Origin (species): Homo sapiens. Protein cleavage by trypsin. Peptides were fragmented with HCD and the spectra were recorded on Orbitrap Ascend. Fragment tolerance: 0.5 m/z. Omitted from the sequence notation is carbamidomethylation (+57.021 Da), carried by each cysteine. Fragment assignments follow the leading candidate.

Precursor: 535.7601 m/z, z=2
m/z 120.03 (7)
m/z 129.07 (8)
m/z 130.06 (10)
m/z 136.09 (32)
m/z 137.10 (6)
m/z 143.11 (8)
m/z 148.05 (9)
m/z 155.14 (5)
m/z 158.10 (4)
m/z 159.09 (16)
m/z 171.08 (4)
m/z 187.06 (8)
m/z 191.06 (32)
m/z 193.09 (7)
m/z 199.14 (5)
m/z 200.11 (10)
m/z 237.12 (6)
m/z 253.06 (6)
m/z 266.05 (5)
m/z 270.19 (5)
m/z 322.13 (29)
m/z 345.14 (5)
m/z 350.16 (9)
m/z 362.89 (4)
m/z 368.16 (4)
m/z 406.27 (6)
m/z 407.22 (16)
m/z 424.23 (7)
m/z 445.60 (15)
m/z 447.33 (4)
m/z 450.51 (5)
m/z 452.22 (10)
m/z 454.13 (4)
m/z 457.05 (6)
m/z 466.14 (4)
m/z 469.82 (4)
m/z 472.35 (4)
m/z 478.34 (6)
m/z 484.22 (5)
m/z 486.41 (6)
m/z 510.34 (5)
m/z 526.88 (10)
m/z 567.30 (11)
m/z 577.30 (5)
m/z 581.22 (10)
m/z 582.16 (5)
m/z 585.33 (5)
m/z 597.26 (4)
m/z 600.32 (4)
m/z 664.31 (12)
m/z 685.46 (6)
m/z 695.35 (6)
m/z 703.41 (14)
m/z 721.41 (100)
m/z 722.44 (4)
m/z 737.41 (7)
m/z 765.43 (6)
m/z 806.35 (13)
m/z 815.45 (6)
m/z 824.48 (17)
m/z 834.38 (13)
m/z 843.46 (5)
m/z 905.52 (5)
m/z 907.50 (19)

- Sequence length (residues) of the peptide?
  Length: 9 residues.

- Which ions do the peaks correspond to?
  155.14 y1, 159.09 Imm-W, 253.06 y2-NH3, 270.19 y2, 322.13 a2, 350.16 b2, 407.22 b3 or y3, 526.88 parent-H2O++, 577.30 y5, 664.31 b6 or y6, 703.41 y7-H2O, 721.41 y7, 722.44 y7 iso1, 907.50 y8

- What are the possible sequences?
  1) YWGSGLHDK(+8.01), 0.99

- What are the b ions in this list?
  b2.

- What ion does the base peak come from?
  Peak at m/z 721.41, assigned y7: the last 7 residues (GSGLHDK), charge 1+.

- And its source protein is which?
  Serine/threonine-protein kinase VRK1 (VRK1, Q99986), residues 113 to 121.